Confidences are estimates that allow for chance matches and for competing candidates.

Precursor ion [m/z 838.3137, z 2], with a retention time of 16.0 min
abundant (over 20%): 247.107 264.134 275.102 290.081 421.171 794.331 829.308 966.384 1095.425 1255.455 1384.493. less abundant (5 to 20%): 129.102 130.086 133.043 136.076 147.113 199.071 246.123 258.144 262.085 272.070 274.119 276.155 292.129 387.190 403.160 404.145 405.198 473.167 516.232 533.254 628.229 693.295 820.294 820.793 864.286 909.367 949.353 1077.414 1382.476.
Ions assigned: 147.113 is y1, 276.155 is y2, 405.198 is y3, 533.254 is y4, 794.331 is y6, 909.367 is y7, 966.384 is y8, 1095.425 is y9, 1255.455 is y10, 628.229 is y10++, 1384.493 is y11, 292.129 is b2, 421.171 is b3, 129.102 is y1-H2O, 130.086 is y1-NH3, 258.144 is y2-H2O, 387.190 is y3-H2O, 516.232 is y4-NH3, 949.353 is y8-NH3, 1077.414 is y9-H2O, 274.119 is b2-H2O, 275.102 is b2-NH3, 403.160 is b3-H2O, 404.145 is b3-NH3, 864.286 is b7-H2O, 264.134 is a2, 829.308 is precursor-H2O++, 262.085 is internal-TC(cam), 272.070 is internal-EC(cam)-H2O, 290.081 is internal-EC(cam), 133.043 is C(cam) immonium, 136.076 is Y immonium
Candidates, best first:
1) QYEC(cam)EGDTC(cam)QEEK (99%)
Monoisotopic mass: 1674.6138 Da; Error: -0.5 ppm; Source protein: BRCA1-associated protein (BRAP, Q7Z569); Protein's organism: Homo sapiens; Precursor neutral mass: 1674.613 Da

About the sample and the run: Species sampled: Homo sapiens. Recorded for this sample: material: peripheral blood mononuclear cell nuclear extract; treatment: none (nuclear proteome); extract: nuclear extract, FASP digest; method: label-free, SAX fractionation; fraction: SAX pH 3. The method of fragmentation was HCD.